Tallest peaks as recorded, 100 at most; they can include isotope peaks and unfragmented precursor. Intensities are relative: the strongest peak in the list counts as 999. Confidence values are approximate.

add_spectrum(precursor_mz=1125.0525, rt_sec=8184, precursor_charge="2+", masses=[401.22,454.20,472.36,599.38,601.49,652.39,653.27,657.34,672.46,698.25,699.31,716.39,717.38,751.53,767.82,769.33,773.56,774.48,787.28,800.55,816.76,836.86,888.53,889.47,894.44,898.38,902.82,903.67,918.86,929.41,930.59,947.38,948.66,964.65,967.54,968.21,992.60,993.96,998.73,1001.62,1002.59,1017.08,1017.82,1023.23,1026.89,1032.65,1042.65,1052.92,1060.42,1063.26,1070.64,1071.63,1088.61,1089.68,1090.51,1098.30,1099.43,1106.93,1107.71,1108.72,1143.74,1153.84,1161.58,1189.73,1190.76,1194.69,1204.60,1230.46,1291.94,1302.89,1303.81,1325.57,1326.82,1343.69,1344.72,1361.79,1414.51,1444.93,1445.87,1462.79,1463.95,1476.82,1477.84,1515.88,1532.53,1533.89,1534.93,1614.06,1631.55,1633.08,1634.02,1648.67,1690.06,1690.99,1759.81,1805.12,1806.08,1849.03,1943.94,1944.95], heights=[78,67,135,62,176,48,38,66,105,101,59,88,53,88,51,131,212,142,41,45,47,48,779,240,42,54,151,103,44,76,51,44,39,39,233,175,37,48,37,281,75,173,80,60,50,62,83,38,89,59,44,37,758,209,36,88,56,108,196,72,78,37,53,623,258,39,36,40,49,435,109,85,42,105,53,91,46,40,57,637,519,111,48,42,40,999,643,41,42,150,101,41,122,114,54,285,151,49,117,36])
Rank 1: ESVEN[+0.9840]GVAC[+57.0215]LTSLDTAEAILR
Certainty: 95%
Runners-up: none in contention
Elemental formula: C93H157N25O37S
Theoretical neutral mass: 2248.0893 Da
Matched intensity: 76%
Bond coverage: 17 of 20
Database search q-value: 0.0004
Protein: Carbamoyl phosphate synthase pyrimidine-specific large chain (pyrAB, P25994)
Taxon: Bacillus subtilis
Residues whose order the peaks leave open: E1-S2, I19-R21
Labelled peaks: y3 at 401.22, y4 at 472.36, b6-H2O at 599.38, y5 at 601.49, y6 at 672.46, b7-H2O at 698.25, b7 at 716.39, b7 iso1 at 717.38, b8-H2O at 769.33, y7 at 773.56, b8 at 787.28, y8 at 888.53, y8 iso1 at 889.47, b9-H2O at 929.41, b9-H2O iso1 at 930.59, b9 at 947.38, y18++ at 967.54, y9 at 1001.62, y9 iso1 at 1002.59, y19++ at 1017.08, b10 or y20++ at 1060.42, y10-H2O at 1070.64, y10 at 1088.61, y10 iso1 at 1089.68, b11 at 1161.58, y11 at 1189.73, y11 iso1 at 1190.76, y12 at 1302.89, y12 iso1 at 1303.81, b13-H2O at 1343.69, b13 at 1361.79, y13-H2O at 1444.93, y13-NH3 at 1445.87, y13 at 1462.79, y13 iso1 at 1463.95, b14 at 1476.82, b14 iso1 at 1477.84, y14-H2O at 1515.88, y14 at 1533.89, y14 iso1 at 1534.93, y15 at 1633.08, y15 iso1 at 1634.02, b16 at 1648.67, y16 at 1690.06, y16 iso1 at 1690.99, b17-H2O at 1759.81, y17 at 1805.12, y17 iso1 at 1806.08, b18 at 1849.03, b19-H2O at 1943.94

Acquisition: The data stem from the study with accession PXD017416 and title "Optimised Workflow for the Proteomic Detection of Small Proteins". Origin (species): Bacillus subtilis subsp. subtilis str. 168. Sample details: strain: 168 trp+; material: cells; extract: trypsin digest; method: LTQ Orbitrap Elite, CID. Protease used: trypsin. The method of fragmentation was CID. MS2 resolution: low (0.5 m/z tolerance).